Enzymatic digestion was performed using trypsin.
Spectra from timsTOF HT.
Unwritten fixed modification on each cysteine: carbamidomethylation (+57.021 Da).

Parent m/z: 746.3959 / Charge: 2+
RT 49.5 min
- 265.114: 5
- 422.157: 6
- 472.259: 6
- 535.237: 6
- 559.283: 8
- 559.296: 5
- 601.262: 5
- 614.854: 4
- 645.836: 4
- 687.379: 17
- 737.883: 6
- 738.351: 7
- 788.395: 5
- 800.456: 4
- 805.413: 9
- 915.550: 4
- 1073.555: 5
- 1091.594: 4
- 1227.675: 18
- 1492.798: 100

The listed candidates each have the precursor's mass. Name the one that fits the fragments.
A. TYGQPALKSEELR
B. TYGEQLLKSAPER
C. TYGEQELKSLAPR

The answer is TYGEQLLKSAPER, option B. Totals of matched b and y ions: 2 for A, 8 for B and 2 for C.

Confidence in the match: near certain
Marked peaks:
b2	265.114
y4	472.259
y5	559.283
y6	687.379
precursor-NH3^2	737.883
b7-NH3	788.395
y7	800.456
b7	805.413
b10-H2O	1073.555
b10	1091.594
y11	1227.675